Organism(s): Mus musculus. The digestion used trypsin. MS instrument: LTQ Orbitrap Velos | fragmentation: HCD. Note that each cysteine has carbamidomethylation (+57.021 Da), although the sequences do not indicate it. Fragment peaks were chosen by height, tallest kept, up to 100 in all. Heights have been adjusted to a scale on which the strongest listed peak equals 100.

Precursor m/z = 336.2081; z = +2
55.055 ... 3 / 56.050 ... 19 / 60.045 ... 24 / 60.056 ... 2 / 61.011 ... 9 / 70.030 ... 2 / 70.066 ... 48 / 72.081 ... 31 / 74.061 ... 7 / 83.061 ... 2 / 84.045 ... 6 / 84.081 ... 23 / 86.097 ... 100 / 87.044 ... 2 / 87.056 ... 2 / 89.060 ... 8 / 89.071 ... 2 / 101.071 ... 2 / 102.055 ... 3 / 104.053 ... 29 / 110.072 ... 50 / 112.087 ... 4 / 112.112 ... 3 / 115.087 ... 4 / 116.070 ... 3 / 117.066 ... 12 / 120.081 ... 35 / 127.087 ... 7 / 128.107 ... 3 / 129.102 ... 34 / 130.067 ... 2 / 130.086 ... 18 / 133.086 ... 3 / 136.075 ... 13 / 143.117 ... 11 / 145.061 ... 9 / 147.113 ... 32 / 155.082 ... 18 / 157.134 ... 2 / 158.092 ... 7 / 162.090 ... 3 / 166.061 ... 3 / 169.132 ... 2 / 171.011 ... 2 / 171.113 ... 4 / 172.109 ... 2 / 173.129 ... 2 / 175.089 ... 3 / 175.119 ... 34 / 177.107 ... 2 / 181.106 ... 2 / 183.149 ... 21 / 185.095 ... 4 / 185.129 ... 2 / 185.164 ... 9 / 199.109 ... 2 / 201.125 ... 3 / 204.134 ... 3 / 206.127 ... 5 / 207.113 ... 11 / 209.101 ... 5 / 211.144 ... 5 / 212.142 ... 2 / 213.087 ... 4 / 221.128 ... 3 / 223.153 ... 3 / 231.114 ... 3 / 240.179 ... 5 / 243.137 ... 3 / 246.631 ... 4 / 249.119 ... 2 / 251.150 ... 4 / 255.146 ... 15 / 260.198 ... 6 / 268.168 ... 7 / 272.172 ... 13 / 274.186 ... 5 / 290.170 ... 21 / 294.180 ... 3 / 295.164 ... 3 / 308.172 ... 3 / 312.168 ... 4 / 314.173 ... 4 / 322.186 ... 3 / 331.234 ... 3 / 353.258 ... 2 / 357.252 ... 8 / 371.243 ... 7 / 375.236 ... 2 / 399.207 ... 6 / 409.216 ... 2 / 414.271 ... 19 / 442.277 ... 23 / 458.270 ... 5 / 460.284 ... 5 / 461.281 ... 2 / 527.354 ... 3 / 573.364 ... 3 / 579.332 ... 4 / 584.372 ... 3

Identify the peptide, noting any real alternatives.
SGLGPIK (confidence 99%)

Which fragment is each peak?
60.045 a1
70.066 immonium P
84.081 immonium K-NH3
86.097 immonium L/I
117.066 a2
129.102 y1-H2O
130.086 y1-NH3
145.061 b2
147.113 y1
260.198 y2
357.252 y3
414.271 y4
527.354 y5
584.372 y6

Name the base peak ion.
The m/z 86.097 peak is immonium L/I, meaning the immonium ion of leucine or isoleucine.

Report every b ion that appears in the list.
b2.